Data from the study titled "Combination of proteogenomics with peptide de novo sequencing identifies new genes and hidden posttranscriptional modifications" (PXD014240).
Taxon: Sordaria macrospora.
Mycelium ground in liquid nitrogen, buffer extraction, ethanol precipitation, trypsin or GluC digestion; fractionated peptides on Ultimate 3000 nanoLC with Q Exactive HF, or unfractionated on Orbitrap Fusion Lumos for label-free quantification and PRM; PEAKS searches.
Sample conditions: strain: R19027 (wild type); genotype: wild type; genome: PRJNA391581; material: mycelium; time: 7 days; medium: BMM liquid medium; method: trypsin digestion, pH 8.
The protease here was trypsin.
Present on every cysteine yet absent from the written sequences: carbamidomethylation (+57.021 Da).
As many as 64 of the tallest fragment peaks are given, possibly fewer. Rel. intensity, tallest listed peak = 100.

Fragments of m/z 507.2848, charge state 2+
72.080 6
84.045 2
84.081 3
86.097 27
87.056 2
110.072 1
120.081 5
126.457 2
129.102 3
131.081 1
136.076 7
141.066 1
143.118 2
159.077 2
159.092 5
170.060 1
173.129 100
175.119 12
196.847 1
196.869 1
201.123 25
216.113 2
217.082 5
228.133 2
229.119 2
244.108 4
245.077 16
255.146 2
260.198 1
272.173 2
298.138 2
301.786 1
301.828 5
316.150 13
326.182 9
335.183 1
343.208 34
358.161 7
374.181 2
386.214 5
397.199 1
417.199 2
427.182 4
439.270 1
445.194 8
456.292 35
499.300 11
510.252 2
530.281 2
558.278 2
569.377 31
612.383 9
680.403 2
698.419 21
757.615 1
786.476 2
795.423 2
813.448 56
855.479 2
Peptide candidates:
1) SLDEIIPAR, near certain
PTMs: none; Elemental formula: C44H76N12O15; Bond coverage: 6 of 8; Protein's organism: Sordaria macrospora; Neutral mass: 1012.555 Da; Order taken from the database: S1-L2, P7-A8
Peak annotations: 84.05 [immonium E-H2O] | 86.10 [immonium L/I] | 173.13 [a2] | 175.12 [y1] | 201.12 [b2] | 217.08 [int(DE-CO)] | 229.12 [int(LD)] | 245.08 [int(DE)] | 298.14 [b3-H2O] | 316.15 [b3] | 326.18 [y3-NH3] | 343.21 [y3] | 358.16 [int(LDE)] | 417.20 [a4] | 427.18 [b4-H2O] | 439.27 [y4-NH3] | 445.19 [b4] | 456.29 [y4] | 530.28 [a5] | 558.28 [b5] | 569.38 [y5] | 680.40 [y6-H2O] | 698.42 [y6] | 813.45 [y7]
Another precursor seems to contribute: GTGWLINPR, 2+, precursor 507.28. Ions: 159.08 [b2] | 272.17 [y2] | 386.21 [y3] | 499.30 [y4] | 612.38 [y5] | 855.48 [y7]